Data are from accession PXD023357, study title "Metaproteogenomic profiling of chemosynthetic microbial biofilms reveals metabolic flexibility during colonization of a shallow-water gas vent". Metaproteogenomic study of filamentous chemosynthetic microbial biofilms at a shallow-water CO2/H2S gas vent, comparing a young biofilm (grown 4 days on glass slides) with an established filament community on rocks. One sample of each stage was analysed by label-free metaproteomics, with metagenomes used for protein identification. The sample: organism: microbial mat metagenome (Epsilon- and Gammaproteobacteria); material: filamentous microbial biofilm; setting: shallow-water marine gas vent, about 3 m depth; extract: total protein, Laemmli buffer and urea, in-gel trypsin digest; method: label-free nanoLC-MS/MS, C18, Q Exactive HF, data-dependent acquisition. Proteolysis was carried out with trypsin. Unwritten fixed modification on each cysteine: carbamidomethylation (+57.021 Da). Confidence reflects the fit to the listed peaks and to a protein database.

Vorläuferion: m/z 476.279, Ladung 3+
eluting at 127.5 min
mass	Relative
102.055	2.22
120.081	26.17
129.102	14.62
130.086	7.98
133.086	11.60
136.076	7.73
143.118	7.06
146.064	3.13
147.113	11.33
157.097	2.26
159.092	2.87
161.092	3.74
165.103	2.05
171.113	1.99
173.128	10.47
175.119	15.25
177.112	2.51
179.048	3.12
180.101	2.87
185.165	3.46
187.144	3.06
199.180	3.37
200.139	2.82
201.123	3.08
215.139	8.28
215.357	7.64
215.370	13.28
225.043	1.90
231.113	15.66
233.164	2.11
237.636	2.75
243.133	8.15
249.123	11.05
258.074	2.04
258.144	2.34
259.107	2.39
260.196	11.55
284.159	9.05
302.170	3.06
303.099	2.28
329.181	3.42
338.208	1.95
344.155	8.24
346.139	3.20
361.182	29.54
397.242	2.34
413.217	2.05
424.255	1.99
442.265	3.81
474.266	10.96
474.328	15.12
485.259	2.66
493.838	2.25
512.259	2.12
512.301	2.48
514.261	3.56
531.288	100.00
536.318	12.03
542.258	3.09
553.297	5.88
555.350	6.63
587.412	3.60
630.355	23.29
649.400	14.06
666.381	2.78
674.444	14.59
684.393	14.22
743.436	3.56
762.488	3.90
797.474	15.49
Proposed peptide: AKELLELVGLGER [0.99]
Modified residues: none
Backbone bonds with an ion: 10 of 12
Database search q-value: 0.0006
Observed mass: 1425.815 Da
Residues whose order the peaks leave open: A1-K2, G11-E12
Ions assigned:
175.12,y1
361.18,y3
474.27,y4
237.64,y4++
531.29,y5
630.36,y6
743.44,y7
200.14,b2
329.18,b3
442.27,b4
555.35,b5
684.39,b6
797.47,b7
344.16,y3-NH3
514.26,y5-NH3
424.26,b4-H2O
666.38,b6-H2O
129.10,int(VG-CO)
143.12,int(GL-CO)
157.10,int(VG)
171.11,int(GL)
215.14,int(EL-CO)
243.13,int(EL)
258.14,int(KE)
485.26,int(ELLE)
102.06,E immonium